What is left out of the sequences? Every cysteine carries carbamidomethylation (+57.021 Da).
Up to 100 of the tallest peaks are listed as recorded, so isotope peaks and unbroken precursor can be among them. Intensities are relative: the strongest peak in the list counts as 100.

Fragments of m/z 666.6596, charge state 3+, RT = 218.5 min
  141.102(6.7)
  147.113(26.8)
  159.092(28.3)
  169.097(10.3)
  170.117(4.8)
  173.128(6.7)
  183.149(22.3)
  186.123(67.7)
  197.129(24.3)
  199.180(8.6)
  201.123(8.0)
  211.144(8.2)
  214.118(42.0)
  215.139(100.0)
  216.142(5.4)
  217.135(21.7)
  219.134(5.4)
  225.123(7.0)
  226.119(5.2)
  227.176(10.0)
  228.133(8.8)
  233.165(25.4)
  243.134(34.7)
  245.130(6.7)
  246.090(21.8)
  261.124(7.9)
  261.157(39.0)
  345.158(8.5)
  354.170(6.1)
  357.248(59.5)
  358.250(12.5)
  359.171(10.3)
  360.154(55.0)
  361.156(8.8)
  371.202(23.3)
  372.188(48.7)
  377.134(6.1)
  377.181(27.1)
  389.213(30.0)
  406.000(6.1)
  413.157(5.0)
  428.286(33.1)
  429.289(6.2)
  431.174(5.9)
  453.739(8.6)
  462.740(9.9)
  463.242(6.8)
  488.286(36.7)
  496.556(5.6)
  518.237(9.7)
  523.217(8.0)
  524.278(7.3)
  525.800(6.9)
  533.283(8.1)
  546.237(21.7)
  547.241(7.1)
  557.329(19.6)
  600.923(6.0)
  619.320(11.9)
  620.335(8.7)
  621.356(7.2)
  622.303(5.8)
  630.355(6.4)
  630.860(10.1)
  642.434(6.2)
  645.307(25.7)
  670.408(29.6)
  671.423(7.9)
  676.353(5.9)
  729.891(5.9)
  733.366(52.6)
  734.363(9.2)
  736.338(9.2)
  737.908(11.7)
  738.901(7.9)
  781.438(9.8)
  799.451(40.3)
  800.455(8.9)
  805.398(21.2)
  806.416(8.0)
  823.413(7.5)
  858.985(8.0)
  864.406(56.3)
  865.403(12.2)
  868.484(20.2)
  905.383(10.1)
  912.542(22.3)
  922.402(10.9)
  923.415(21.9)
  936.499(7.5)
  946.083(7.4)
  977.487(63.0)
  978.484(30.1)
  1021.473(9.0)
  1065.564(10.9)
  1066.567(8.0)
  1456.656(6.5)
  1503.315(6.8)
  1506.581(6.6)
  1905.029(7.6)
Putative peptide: NVYPFDWVIMNMVQNK (very strong)
PTMs: none
Calculated monoisotopic mass: 1996.9539 Da
Share of listed intensity explained: 46%
Bonds covered: 12 of 15
Taxon: Homo sapiens
Neutral mass: 1996.957 Da
Residues the ladder does not order: N1-V2, P4-D6
Peak identities: 147.113 y1, 261.157 y2, 389.213 y3, 488.286 y4, 619.320 y5, 733.366 y6, 864.406 y7, 977.487 y8, 214.118 b2, 377.181 b3, 736.338 b6, 922.402 b7, 1021.473 b8, 371.202 y3-18, 372.188 y3-17, 359.171 b3-18, 360.154 b3-17, 905.383 b7-17, 186.123 a2, 345.158 int. NMV, 377.134 int. MNM, 523.217 int. YPFD, 546.237 int. PFDW, 645.307 int. PFDWV, 159.092 Imm-W, 361.156 b3-17+i, 547.241 int. PFDW+i, 734.363 y6+i, 865.403 y7+i, 978.484 y8+i

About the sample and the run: Sample origin: Homo sapiens. Experimental condition: strain: LoVo. The peptides come from proteins digested with trypsin. Frag. method: HCD.